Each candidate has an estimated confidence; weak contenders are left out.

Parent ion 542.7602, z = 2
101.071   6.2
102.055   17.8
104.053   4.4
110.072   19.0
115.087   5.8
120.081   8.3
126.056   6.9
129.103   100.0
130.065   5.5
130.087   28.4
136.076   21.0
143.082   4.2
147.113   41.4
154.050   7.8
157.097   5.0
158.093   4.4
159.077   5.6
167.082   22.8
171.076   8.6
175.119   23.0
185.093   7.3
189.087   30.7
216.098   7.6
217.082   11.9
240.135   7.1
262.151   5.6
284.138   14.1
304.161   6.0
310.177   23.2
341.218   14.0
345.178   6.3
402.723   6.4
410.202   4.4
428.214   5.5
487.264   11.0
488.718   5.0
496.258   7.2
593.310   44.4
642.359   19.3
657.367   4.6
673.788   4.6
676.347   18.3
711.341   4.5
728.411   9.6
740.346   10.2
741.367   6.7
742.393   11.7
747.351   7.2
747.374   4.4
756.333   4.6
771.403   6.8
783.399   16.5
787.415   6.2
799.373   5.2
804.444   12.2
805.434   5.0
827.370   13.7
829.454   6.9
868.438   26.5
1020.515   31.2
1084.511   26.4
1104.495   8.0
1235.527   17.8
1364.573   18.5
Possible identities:
1) SEKM[Oxidation]PWYK 99%
Mods: oxidation on M4
Calculated mass: 1083.5059 Da
Residues whose order the peaks leave open: S1-E2
Ions assigned:
102.055,immonium E
104.053,immonium M
129.103,y1-H2O
130.087,y1-NH3
136.076,immonium Y
147.113,y1
189.087,a2
217.082,b2
310.177,y2
345.178,b3
428.214,b4-CH4SO
496.258,y3
593.310,y4
676.347,y5-CH4SO
740.346,y5
804.444,y6-CH4SO
868.438,y6
1084.511,prec

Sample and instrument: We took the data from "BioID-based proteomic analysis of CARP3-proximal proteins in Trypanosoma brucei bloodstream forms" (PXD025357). The sample was obtained from Trypanosoma brucei. The study asks which proteins lie close to the flagellar tip protein CARP3, which is needed for social motility and tsetse fly salivary gland colonization in Trypanosoma brucei. The sample: material: cells; time: bloodstream form. Digest: trypsin. Spectra were acquired on Q Exactive. Fragment peaks have been charge-reduced to 1+ wherever their charge could be determined.